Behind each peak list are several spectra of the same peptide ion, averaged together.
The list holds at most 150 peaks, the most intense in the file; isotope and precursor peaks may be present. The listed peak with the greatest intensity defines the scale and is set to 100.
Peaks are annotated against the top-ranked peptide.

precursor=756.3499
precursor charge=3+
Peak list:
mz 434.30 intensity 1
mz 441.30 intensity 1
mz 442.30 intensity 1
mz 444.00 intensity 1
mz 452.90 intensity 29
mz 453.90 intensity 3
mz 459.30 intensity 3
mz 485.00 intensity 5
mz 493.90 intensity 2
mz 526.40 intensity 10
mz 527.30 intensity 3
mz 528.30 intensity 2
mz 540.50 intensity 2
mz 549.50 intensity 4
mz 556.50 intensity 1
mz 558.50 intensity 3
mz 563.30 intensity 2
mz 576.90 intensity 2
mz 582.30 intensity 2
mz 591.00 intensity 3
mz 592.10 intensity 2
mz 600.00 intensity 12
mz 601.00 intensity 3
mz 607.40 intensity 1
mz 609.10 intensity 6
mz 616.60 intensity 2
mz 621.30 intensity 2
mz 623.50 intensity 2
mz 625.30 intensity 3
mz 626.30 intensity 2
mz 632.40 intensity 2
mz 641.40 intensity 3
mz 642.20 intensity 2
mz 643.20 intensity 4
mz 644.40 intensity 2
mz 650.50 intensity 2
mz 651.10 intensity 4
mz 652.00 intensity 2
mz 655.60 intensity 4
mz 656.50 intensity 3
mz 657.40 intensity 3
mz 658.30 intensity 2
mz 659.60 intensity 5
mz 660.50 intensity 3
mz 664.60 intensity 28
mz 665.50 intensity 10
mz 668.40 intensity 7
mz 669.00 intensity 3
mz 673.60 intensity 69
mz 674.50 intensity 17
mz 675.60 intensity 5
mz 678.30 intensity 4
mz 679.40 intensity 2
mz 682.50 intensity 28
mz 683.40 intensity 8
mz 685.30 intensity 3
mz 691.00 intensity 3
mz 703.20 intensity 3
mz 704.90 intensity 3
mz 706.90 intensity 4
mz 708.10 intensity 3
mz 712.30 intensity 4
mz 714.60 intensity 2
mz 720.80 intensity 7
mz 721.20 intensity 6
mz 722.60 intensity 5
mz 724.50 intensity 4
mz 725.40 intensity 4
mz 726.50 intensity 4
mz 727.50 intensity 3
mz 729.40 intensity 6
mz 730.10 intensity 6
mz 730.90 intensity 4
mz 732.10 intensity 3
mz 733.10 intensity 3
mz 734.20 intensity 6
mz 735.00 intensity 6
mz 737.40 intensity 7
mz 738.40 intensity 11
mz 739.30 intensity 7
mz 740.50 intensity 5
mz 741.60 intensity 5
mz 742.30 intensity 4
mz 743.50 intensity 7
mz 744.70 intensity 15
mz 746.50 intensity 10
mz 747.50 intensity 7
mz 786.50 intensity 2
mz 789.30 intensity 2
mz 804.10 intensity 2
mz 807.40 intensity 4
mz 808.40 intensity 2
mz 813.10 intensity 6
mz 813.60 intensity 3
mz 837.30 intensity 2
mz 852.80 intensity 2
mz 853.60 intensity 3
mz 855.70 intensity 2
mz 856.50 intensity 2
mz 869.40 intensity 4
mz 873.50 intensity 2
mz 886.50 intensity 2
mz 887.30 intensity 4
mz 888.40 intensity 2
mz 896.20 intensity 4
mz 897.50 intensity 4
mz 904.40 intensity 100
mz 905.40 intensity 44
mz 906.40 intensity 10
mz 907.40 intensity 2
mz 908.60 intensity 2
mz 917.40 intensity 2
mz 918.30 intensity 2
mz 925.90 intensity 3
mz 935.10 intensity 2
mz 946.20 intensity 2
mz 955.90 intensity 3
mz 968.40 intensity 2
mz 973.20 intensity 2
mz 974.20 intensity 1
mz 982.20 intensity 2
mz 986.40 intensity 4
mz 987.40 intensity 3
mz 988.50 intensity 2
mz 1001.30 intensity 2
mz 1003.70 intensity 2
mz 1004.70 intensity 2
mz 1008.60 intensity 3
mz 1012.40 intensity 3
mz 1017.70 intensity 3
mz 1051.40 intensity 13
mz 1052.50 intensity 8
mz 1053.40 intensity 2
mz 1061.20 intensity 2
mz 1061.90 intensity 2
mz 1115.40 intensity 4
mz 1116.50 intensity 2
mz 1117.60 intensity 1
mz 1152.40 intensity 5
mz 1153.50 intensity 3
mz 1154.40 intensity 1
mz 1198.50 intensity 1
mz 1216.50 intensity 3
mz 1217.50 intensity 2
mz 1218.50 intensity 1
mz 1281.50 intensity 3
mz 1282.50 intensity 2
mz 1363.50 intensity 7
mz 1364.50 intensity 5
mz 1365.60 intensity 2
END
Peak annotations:
- y5, 563.30
- y6 +D, 678.30
- y8 +PE, 904.40
- y8^2+, 452.90
- y9 +F, 1051.40
- y9^2+, 526.40
- y10 +T, 1152.40
- y11 +E, 1281.50
- b6, 643.20
- b9 +PFV, 986.40
- b10 +E, 1115.40
- b11 +T, 1216.50
- b12^2+ +F, 682.50
- b11-18^2+, 600.00
- b12-18^2+, 673.60
- y6 13C, 679.40
- y8 13C, 905.40
- b9 13C, 987.40
- y9 13C, 1052.50
- b10 13C, 1116.50
- y10 13C, 1153.50
- b11 13C, 1217.50
- y11 13C, 1282.50
Proposed sequence: DKNTPSPFVETFPEDEEASK
Chance of being right: 99%
Chemical formula: C99H147N23O38 | Backbone bonds with an ion: 7 of 19 | Species: Rattus norvegicus

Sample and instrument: Sample: Rattus norvegicus. These are CID spectra. Fragment m/z values are accurate only to about 0.5.